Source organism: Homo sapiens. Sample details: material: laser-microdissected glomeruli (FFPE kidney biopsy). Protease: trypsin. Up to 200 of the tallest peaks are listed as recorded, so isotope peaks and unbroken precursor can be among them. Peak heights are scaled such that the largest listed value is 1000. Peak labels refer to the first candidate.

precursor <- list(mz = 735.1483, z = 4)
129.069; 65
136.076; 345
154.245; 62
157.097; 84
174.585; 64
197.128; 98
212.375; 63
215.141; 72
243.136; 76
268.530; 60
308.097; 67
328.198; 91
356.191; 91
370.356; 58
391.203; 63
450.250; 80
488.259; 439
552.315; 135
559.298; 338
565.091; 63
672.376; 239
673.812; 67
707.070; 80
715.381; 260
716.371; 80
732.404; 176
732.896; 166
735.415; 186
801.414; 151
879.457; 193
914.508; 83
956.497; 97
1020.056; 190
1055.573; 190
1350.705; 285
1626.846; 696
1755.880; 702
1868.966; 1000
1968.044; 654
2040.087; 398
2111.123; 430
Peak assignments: 488.259 (y5), 559.298 (y6), 672.376 (y7), 801.414 (y8), 914.508 (y9), 1350.705 (y13), 732.404 (y14²⁺), 1626.846 (y15), 1755.880 (y16), 1868.966 (y17), 1968.044 (y18), 1020.056 (y19²⁺), 1055.573 (y20²⁺), 157.097 (b2), 356.191 (b5), 552.315 (b7), 715.381 (b8), 328.198 (a5), 197.128 (int. PV), 215.141 (int. LT), 243.136 (int. LE), 136.076 (imm Y)
Possible sequences:
- VGAGAPVYLAAVLEYLTAEILELAGNAAR and a sodium ion in place of a proton (+21.982 Da), position not fixed by the fragments, very likely, 90%
Observed mass: 2936.564 Da